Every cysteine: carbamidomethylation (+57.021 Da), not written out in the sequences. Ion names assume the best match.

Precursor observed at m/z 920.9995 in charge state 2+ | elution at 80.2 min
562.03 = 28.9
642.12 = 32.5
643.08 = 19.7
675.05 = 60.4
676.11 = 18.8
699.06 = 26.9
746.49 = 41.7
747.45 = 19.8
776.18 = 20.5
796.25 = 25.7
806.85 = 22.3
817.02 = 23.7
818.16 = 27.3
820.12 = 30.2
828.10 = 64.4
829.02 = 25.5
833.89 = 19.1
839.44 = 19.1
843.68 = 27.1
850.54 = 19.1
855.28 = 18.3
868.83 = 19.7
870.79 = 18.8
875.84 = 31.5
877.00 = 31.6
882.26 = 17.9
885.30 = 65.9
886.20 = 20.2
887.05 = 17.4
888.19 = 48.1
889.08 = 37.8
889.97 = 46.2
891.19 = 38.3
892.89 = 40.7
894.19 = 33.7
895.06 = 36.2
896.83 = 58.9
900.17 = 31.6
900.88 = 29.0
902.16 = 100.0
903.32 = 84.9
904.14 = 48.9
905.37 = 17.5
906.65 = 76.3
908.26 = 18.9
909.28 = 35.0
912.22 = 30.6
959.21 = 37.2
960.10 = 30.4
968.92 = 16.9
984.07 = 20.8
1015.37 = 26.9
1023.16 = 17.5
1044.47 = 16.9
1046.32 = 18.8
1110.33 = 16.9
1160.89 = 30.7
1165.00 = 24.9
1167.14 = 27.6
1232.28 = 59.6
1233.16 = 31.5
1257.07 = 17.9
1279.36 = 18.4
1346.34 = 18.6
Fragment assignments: y5 = 562.03 | y6 = 675.05 | y8 = 817.02 | y9 = 888.19 | y10 = 959.21 | y11 = 1046.32 | y13 = 1232.28 | b9 = 882.26 | b14 = 1279.36 | y6 M+1 = 676.11 | y13 M+1 = 1233.16
Best candidate: IPATLIADSAAAALMQAGR
Confidence in the match: 0.90
Formula: C79H137N23O25S; Monoisotopic mass: 1839.9877 Da; Precursor error: -1.7 ppm; Intensity explained: 18%; Bonds covered: 7 of 18; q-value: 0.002; Order not fixed by the main ion series: I1-I6, A7-D8, M15-R19

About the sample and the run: Digest: trypsin. The technique used to fragment the peptides was CID. Fragments were measured at unit resolution, so match them within 0.5 m/z.